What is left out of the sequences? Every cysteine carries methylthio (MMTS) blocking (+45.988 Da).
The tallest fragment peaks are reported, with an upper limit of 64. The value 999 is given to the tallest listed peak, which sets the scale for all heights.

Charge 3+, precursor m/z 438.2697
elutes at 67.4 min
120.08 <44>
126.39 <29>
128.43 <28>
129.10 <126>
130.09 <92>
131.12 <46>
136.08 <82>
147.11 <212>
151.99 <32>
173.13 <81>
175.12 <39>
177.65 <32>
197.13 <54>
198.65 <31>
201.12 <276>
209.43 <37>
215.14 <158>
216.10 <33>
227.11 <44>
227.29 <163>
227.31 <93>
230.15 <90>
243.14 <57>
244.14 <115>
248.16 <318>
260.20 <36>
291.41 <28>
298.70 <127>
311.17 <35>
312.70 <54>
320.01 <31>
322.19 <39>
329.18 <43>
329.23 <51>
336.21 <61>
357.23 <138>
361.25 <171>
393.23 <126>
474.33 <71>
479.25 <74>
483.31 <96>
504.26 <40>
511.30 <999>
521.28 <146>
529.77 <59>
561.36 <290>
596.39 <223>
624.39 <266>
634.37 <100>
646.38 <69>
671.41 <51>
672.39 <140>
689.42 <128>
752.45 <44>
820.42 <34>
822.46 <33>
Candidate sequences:
- SRIPGLQSLITK: 99%
Formula: C58H105N17O17; Theoretical neutral mass: 1311.7874 Da; Explained intensity: 73%; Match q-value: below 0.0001
Fragment assignments: 147.11 y1; 248.16 y2; 361.25 y3; 474.33 y4; 561.36 y5; 689.42 y6; 244.14 b2; 357.23 b3; 511.30 b5; 624.39 b6; 312.70 b6²⁺; 752.45 b7; 129.10 y1-H2O; 130.09 y1-NH3; 230.15 y2-H2O; 671.41 y6-H2O; 672.39 y6-NH3; 336.21 y6-H2O²⁺; 227.11 b2-NH3; 329.23 a3; 483.31 a5; 596.39 a6; 173.13 SL-CO internal; 197.13 IT-H2O internal; 201.12 SL internal; 215.14 IT internal; 216.10 QS internal; 311.17 LQS-H2O internal; 329.18 LQS internal

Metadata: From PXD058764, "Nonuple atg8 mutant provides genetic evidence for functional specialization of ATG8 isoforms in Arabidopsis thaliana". Material from Arabidopsis thaliana was analysed. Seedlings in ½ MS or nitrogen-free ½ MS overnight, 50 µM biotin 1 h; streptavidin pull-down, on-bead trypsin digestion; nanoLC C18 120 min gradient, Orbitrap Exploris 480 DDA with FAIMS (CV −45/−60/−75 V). Sample details: strain: Col-0; material: seedlings, 7-day-old; extract: streptavidin pull-down of biotinylated proteins, on-bead trypsin digest. enzyme=trypsin. The instrument in this experiment was Orbitrap Exploris 480; ions were fragmented by HCD.